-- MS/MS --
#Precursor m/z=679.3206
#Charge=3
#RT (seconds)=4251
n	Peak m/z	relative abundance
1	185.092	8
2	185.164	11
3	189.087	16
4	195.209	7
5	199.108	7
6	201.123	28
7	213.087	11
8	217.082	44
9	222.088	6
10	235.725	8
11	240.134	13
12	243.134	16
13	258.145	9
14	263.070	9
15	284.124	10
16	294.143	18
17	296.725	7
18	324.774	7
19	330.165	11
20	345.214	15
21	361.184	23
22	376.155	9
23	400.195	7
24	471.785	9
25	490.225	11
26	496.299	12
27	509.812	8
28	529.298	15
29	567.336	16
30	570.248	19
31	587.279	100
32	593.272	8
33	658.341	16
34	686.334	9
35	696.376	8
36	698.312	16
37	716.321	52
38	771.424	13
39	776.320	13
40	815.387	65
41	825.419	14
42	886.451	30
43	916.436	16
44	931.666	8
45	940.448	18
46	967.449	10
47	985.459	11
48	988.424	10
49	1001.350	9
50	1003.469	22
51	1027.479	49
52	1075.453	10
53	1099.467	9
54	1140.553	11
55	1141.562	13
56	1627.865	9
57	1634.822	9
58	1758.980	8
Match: SIEKAEIDM[Oxidation]STVEPEGER
Posterior probability: 99%
Formula: C83H138N22O35S
Monoisotopic mass: 2034.9416 Da
Explained intensity: 57%
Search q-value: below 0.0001
Neutral mass: 2034.940 Da
Marked peaks: 587.279 = y5, 815.387 = y7, 716.321 = y6, 886.451 = b8, 201.123 = b2, 361.184 = y3, 1003.469 = y9, 570.248 = y5-NH3, 294.143 = y5^2, 243.134 = internal IE, 189.087 = internal ST, 916.436 = y8, 698.312 = y6-H2O, 658.341 = b6, 529.298 = b5, 771.424 = b7, 240.134 = internal EK-H2O, 985.459 = y9-H2O, 490.225 = y4, 330.165 = b3, 284.124 = internal PEG, 376.155 = internal IDM[Oxidation], 263.070 = internal DM[Oxidation], 258.145 = internal EK

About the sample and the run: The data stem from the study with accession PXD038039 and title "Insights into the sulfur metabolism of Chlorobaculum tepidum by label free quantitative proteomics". Taxon: Chlorobaculum tepidum TLS. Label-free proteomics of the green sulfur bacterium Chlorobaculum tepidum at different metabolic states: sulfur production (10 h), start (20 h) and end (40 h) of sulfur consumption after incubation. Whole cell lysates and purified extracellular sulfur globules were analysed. The sample: material: whole cell lysate; time: 40 hours post incubation. Proteins were cut into peptides with trypsin. Precursors were fragmented using HCD.